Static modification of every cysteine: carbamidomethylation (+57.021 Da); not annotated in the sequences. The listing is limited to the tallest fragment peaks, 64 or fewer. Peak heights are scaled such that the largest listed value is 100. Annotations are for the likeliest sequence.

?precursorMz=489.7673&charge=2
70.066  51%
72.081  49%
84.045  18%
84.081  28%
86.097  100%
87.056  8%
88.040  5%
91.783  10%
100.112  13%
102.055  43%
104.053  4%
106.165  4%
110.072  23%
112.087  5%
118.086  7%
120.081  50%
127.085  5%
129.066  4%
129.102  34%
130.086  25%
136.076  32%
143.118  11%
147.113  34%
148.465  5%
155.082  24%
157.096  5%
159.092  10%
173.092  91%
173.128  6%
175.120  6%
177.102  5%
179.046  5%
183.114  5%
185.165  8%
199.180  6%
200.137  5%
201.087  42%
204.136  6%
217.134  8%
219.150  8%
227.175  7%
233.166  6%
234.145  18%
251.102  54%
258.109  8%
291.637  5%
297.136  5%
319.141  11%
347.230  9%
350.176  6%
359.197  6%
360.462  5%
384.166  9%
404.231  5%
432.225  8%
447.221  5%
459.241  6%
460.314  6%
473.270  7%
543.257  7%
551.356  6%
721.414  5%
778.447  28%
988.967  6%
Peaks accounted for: y1 +K (147.113), y2 +S (234.145), y3 +L (347.230), y4 +L (460.314), y7 +GFN (778.447), b2 +AE (201.087), b3 +G (258.109), y1-H2O (129.102), y1-NH3 (130.086), a2 (173.092), GFN internal (319.141), GFNL internal (432.225), E-H2O immonium (84.045), K-NH3 immonium (84.081), L/I immonium (86.097), N immonium (87.056), E immonium (102.055), F immonium (120.081)
Peptide call: AEGFNLLSK
Confidence: 99%
Explained intensity: 54% | Bonds covered: 6 of 8 | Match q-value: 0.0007

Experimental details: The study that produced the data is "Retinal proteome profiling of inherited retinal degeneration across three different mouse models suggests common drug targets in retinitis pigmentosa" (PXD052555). Biological source: Mus musculus. Experimental condition: material: retina; genotype: wild type; health: healthy; time: postnatal day 38; setting: dark rearing to postnatal day 28, then cyclic light rearing for 9 days; sex: female. Digested with trypsin. MS/MS on Q Exactive, fragmentation by HCD.